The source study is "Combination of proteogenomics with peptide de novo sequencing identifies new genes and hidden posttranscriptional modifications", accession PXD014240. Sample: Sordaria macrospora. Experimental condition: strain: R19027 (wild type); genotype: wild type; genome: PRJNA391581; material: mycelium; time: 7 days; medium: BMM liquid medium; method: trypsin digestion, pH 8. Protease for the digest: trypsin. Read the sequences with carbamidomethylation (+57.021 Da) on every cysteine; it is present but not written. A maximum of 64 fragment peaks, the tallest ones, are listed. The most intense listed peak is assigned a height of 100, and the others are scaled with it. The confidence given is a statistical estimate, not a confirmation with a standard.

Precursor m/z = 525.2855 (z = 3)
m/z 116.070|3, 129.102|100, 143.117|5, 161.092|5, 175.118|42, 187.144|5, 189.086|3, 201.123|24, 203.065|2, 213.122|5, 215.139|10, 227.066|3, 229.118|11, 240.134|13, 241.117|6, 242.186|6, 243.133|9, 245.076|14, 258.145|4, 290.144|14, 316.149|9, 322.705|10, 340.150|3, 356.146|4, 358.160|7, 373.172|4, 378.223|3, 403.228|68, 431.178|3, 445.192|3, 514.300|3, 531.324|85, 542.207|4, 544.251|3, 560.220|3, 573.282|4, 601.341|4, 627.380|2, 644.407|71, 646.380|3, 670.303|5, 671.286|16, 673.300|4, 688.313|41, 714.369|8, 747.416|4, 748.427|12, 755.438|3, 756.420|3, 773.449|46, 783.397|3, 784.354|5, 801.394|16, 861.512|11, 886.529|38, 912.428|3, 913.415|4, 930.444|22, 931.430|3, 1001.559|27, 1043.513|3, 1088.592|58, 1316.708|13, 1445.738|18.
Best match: KEDLSDLEIKLDR
Conf.: confident
Mods: none
Monoisotopic mass: 1572.8359 Da
Precursor mass error: -0.8 ppm
Share of listed intensity explained: 81%
Bonds covered: 12 of 12
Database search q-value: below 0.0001
Protein match: Dipeptidyl peptidase 3 (SMACR_04358, A0A8S9A2N1)
Taxon: Sordaria macrospora
Measured neutral mass: 1572.835 Da
Order taken from the database: none
Assignments:
m/z 116.070|3 <unassigned>, 129.102|100 <unassigned>, 143.117|5 <unassigned>, 161.092|5 <unassigned>, 175.118|42 <y1>, 187.144|5 <unassigned>, 189.086|3 <unassigned>, 201.123|24 <int LS>, 203.065|2 <int SD>, 213.122|5 <unassigned>, 215.139|10 <int LE-CO>, 227.066|3 <int ED-H2O>, 229.118|11 <int DL>, 240.134|13 <b2-H2O>, 241.117|6 <b2-NH3>, 242.186|6 <int IK>, 243.133|9 <int LE>, 245.076|14 <int ED>, 258.145|4 <b2>, 290.144|14 <y2>, 316.149|9 <int DLS>, 322.705|10 <y5++>, 340.150|3 <int EDL-H2O>, 356.146|4 <b3-NH3>, 358.160|7 <int EDL>, 373.172|4 <b3>, 378.223|3 <y6-H2O++>, 403.228|68 <y3>, 431.178|3 <int DLSD>, 445.192|3 <int EDLS>, 514.300|3 <y4-NH3>, 531.324|85 <y4>, 542.207|4 <unassigned>, 544.251|3 <unassigned>, 560.220|3 <unassigned>, 573.282|4 <b5>, 601.341|4 <y10++>, 627.380|2 <y5-NH3>, 644.407|71 <y5>, 646.380|3 <unassigned>, 670.303|5 <b6-H2O>, 671.286|16 <b6-NH3>, 673.300|4 <unassigned>, 688.313|41 <b6>, 714.369|8 <y12-H2O++>, 747.416|4 <unassigned>, 748.427|12 <unassigned>, 755.438|3 <y6-H2O>, 756.420|3 <y6-NH3>, 773.449|46 <y6>, 783.397|3 <b7-H2O>, 784.354|5 <unassigned>, 801.394|16 <b7>, 861.512|11 <unassigned>, 886.529|38 <y7>, 912.428|3 <b8-H2O>, 913.415|4 <b8-NH3>, 930.444|22 <b8>, 931.430|3 <unassigned>, 1001.559|27 <y8>, 1043.513|3 <b9>, 1088.592|58 <y9>, 1316.708|13 <y11>, 1445.738|18 <y12>.